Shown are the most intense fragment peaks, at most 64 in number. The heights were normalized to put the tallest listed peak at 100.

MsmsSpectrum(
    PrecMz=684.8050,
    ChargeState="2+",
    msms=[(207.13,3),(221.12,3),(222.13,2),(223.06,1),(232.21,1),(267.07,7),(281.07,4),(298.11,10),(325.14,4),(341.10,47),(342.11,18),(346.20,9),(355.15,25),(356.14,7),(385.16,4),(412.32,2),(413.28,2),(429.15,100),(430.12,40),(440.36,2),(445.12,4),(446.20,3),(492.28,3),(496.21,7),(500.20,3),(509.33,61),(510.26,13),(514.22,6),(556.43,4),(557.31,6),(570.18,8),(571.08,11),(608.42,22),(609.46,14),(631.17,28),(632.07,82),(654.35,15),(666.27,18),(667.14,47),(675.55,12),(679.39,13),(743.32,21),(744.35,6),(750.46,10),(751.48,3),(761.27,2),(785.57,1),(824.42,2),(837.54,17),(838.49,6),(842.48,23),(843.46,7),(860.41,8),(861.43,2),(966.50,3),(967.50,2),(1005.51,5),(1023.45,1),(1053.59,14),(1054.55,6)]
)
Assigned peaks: y2 = 232.21; b2-H2O = 298.11; y3 = 346.20; b3-H2O = 385.16; y4-NH3 = 492.28; y4 = 509.33; y4 isotope = 510.26; b4-H2O = 514.22; y5 = 608.42; y6 = 679.39; b7-H2O = 743.32; y7 = 750.46; y7 isotope = 751.48; b7 = 761.27; y8 = 837.54; y8 isotope = 838.49; b8-H2O = 842.48; b8-H2O isotope = 843.46; b8 = 860.41; b8 isotope = 861.43; y9 = 966.50; b9-H2O = 1005.51; b9 = 1023.45; y10 = 1053.59; y10 isotope = 1054.55
Peptide: EE[Carbamidomethyl]SESAAVYNGR
Match confidence: low, 40%
Other contenders: E[Carbamidomethyl]ESESAAVYNGR, very low, 35%; anything else, very low, 25%
The peaks do not settle the modification site.
Observed mass: 1367.595 Da

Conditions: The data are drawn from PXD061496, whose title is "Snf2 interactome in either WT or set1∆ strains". The sample material stems from Saccharomyces cerevisiae. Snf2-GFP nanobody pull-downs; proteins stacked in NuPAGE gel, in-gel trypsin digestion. Sample details: material: Snf2-GFP affinity purification; extract: GFP nanobody pull-down, in-gel trypsin digest. The peptides result from digestion with trypsin. The instrument used was Orbitrap Fusion. Fragment masses are of low resolution, good to about 0.5 m/z.